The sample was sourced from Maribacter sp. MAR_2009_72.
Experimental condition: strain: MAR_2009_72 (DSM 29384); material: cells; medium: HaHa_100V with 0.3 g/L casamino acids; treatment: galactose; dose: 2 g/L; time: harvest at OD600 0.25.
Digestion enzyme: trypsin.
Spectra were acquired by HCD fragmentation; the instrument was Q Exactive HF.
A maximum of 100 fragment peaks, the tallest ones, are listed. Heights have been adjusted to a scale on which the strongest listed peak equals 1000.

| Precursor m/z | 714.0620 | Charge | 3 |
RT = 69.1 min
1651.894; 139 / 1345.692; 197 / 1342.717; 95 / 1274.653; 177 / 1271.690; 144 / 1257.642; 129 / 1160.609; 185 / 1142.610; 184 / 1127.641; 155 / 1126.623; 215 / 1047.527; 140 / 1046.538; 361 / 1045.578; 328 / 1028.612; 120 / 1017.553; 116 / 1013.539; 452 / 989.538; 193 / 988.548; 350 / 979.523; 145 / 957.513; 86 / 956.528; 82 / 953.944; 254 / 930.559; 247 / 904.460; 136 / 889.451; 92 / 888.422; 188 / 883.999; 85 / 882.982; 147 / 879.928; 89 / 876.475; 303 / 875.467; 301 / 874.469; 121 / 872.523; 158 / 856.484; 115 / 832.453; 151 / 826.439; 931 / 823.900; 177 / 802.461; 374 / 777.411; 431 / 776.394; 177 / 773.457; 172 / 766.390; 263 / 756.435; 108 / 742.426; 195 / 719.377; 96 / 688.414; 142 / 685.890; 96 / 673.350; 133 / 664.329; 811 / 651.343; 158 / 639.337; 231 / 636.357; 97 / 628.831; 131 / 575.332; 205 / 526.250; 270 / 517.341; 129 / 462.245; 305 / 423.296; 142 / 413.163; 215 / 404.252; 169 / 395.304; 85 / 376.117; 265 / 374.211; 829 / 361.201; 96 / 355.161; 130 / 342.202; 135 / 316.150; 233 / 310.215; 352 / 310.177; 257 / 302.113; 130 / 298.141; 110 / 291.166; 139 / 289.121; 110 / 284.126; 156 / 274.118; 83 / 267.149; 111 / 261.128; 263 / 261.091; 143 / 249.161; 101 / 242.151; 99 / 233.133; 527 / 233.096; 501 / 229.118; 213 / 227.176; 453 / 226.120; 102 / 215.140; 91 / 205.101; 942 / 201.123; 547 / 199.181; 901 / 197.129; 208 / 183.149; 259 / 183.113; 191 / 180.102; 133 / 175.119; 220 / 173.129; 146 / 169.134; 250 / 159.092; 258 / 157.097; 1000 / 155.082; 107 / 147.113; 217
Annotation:
147.11: y1
201.12: a2
229.12: b2
298.14: b3-H2O
316.15: b3
526.25: b5-H2O
636.36: y12²⁺
639.34: b6-H2O
685.89: y13²⁺
742.43: y14²⁺
756.44: y7-NH3
773.46: y7
856.48: y16²⁺
872.52: y8
956.53: y18²⁺
988.55: b19-H2O²⁺
1028.61: y10
1271.69: y12
Possible sequences: {"EVSLDILVENGVVGKNDLVK": "90%"}
Matched intensity: 15%
Bonds covered: 10 of 19
Stretches of unproven order: E1-V2, D5-I6, E9-N10, G11-V12, G14-V19
Likely interfering peptide: TMMEDWANDDKNLLTWR, 3+, precursor 713.66. Ions: y1 175.12, b2 233.10, y2 361.20, y3 462.25, y4 575.33, y5 688.41, y6 802.46, y8 1045.58, y9 1160.61, y10 1274.65, y11 1345.69